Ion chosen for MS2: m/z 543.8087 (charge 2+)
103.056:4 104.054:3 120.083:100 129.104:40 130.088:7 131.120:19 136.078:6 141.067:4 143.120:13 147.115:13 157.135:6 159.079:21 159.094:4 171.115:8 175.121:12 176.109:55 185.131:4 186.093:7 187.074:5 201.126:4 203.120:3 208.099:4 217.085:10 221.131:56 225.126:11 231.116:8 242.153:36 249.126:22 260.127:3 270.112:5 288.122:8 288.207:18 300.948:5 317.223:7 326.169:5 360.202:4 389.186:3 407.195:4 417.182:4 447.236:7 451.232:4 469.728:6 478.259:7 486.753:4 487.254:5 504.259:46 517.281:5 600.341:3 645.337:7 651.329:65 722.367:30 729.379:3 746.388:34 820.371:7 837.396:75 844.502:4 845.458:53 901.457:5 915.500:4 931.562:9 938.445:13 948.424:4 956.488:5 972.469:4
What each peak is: y1 at 175.121 | b2-NH3 at 225.126 | b2 at 242.153 | y2 at 288.207 | y8-H2O²⁺ at 478.259 | y4 at 517.281 | y5 at 645.337 | y6 at 746.388 | y7 at 845.458 | y8-NH3 at 956.488
Possible sequences:
1) LQVTQNDLR, highly likely
PTMs: none
Matched intensity: 19%
Backbone bonds with an ion: 6 of 8
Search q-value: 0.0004
Observed mass: 1085.603 Da

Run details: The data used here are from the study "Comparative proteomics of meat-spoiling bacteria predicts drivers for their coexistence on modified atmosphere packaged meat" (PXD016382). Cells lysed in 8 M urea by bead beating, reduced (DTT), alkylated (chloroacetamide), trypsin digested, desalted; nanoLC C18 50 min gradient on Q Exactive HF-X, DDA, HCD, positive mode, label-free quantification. Conditions of this sample: material: bacterial cells; medium: meat simulation medium; time: exponential growth phase. Digestion of the proteins employed trypsin. The peptide ions were fragmented by HCD; the mass spectrometer was Q Exactive HF-X.